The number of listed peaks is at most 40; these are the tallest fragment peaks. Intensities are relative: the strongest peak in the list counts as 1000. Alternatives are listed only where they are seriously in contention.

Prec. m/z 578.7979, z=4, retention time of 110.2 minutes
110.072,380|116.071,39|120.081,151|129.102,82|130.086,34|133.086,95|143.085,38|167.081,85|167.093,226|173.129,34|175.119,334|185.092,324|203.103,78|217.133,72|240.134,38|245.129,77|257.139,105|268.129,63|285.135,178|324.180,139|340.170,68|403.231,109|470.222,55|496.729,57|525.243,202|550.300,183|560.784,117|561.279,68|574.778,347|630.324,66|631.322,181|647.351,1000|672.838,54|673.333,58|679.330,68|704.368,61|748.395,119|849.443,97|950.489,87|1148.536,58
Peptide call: HFSIH[Carbamidomethyl]PDTGVITTTTPFLDR
Reliability: 65%
Could also be: none in contention
Precursor neutral mass: 2311.162 Da
Annotation:
110.072,380 = imm(H)|116.071,39 = ?|120.081,151 = imm(F)|129.102,82 = ?|130.086,34 = ?|133.086,95 = ?|143.085,38 = ?|167.081,85 = ?|167.093,226 = ?|173.129,34 = ?|175.119,334 = y1|185.092,324 = internal TT-H2O|203.103,78 = internal TT|217.133,72 = internal PF-CO|240.134,38 = ?|245.129,77 = internal PF|257.139,105 = a2|268.129,63 = ?|285.135,178 = b2|324.180,139 = y5^2+|340.170,68 = b5^2+|403.231,109 = y3|470.222,55 = internal PDTGV|496.729,57 = b8^2+|525.243,202 = b9^2+|550.300,183 = y4|560.784,117 = ?|561.279,68 = ?|574.778,347 = b10^2+|630.324,66 = y5-NH3|631.322,181 = b11^2+|647.351,1000 = y5|672.838,54 = b12-H2O^2+|673.333,58 = ?|679.330,68 = b5|704.368,61 = ?|748.395,119 = y6|849.443,97 = y7|950.489,87 = y8|1148.536,58 = b10

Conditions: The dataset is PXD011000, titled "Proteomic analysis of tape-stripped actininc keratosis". The biological source of the sample is Homo sapiens. Experimental condition: material: skin stratum corneum (tape strip); clinical group: normal skin. Enzymatic digestion was performed using trypsin. The instrument in this experiment was Q Exactive; ions were fragmented by HCD.